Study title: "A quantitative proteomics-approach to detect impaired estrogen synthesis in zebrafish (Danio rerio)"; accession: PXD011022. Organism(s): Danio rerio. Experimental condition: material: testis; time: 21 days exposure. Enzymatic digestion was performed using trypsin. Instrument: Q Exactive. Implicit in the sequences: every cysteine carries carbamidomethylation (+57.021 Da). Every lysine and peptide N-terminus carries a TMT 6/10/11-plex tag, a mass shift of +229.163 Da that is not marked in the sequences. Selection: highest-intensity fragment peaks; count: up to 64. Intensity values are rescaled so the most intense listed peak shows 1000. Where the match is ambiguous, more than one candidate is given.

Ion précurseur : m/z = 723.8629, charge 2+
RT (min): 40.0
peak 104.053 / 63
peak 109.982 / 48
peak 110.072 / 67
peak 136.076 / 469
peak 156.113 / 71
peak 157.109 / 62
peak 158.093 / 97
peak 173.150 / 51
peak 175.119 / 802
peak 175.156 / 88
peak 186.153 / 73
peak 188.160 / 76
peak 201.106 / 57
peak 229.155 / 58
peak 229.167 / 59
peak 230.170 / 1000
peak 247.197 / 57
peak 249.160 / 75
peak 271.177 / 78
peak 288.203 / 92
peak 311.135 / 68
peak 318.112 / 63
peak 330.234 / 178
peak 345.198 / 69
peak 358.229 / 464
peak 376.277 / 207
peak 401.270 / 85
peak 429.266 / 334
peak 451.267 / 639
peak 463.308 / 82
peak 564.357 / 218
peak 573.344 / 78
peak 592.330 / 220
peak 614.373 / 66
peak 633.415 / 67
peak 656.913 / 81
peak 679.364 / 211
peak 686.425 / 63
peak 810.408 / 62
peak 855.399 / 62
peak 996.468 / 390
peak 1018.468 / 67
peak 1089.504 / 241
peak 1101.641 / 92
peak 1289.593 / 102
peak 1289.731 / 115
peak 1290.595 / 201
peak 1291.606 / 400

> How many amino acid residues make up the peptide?
10 amino acid residues.

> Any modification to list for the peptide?
Modifications to report: none.

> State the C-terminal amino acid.
Arginine (R).

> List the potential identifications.
QAYSMADYLR - very high

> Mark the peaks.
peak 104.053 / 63 imm. M
peak 109.982 / 48 ?
peak 110.072 / 67 ?
peak 136.076 / 469 imm. Y
peak 156.113 / 71 ?
peak 157.109 / 62 y1-H2O
peak 158.093 / 97 y1-NH3
peak 173.150 / 51 ?
peak 175.119 / 802 y1
peak 175.156 / 88 ?
peak 186.153 / 73 ?
peak 188.160 / 76 ?
peak 201.106 / 57 ?
peak 229.155 / 58 ?
peak 229.167 / 59 ?
peak 230.170 / 1000 intact tag
peak 247.197 / 57 ?
peak 249.160 / 75 ?
peak 271.177 / 78 y2-NH3
peak 288.203 / 92 y2
peak 311.135 / 68 ?
peak 318.112 / 63 int MAD
peak 330.234 / 178 a1
peak 345.198 / 69 ?
peak 358.229 / 464 b1
peak 376.277 / 207 ?
peak 401.270 / 85 a2
peak 429.266 / 334 b2
peak 451.267 / 639 y3
peak 463.308 / 82 ?
peak 564.357 / 218 ?
peak 573.344 / 78 ?
peak 592.330 / 220 b3
peak 614.373 / 66 ?
peak 633.415 / 67 ?
peak 656.913 / 81 ?
peak 679.364 / 211 b4
peak 686.425 / 63 ?
peak 810.408 / 62 b5
peak 855.399 / 62 y7
peak 996.468 / 390 b7
peak 1018.468 / 67 y8
peak 1089.504 / 241 y9
peak 1101.641 / 92 ?
peak 1289.593 / 102 ?
peak 1289.731 / 115 ?
peak 1290.595 / 201 ?
peak 1291.606 / 400 ?

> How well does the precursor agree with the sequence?
-4.4 ppm, based on a calculated m/z of 723.8661.

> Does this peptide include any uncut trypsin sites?
Count: 0.

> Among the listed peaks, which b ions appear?
b1, b2, b3, b4, b5 and b7.

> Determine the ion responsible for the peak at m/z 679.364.
The peak at m/z 679.364 is assigned to b4, which represents the first 4 residues (QAYS), charge 1+.